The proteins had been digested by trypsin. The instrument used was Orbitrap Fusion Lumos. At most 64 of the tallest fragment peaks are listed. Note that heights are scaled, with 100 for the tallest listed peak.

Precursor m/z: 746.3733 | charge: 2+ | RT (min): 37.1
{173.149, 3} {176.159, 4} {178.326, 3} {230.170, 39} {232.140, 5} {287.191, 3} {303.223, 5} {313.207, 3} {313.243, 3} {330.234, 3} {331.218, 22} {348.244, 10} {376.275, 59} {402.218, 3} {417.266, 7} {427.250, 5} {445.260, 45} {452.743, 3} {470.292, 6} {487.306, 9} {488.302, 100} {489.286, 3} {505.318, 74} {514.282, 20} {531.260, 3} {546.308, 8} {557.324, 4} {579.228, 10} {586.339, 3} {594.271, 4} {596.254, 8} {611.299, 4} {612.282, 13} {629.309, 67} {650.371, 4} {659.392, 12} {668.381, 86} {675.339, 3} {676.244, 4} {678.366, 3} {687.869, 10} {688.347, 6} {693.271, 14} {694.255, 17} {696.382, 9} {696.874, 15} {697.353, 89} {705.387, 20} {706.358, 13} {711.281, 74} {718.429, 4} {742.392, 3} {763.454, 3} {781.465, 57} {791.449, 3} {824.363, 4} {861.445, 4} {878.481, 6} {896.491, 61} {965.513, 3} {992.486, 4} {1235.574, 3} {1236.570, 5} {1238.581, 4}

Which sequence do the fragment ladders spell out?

Charge 2+ and m/z 746.3733 put the neutral mass of the precursor at 1490.732 Da.

y ladder, starting at 19.018 for water plus a proton, read from the C-terminus:
y1 376.275: +357.257 = K(+229.16)
y2 505.318: +129.043 = E
y3 668.381: +163.063 = Y
y4 781.465: +113.084 = L/I
y5 896.491: +115.026 = D
Beyond the last y ion, up to the whole peptide (MH+): 595.25 = an unassigned stretch

The b series goes from the N-terminus, and its starting value is a proton (1.007):
b1 331.218: +330.211 = T with the terminal +229.16
b2 445.260: +114.042 = N
b3 596.254: +150.994 = C(+47.98)
b4 711.281: +115.027 = D
b5 824.363: +113.082 = L/I
Delta mass, final b ion to full peptide (MH+ minus water): 649.37 = an unassigned stretch

The peptide in the match is [+229.1629]-TNC[+47.9847]DLYEK[+229.1629], at 1490.733 Da by calculation. The ladders do not distinguish L from I.

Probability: 90%
Ion assignments: y1 376.275; y2 505.318; y3 668.381; y4 781.465; y5 896.491; b1 331.218; b2 445.260; b3 596.254; b4 711.281; b5 824.363; y2-H2O 487.306; y3-H2O 650.371; y4-H2O 763.454; y5-H2O 878.481; b2-H2O 427.250; b3-NH3 579.228; b4-H2O 693.271; b4-NH3 694.255; a1 303.223; a2 417.266; tag ion 230.170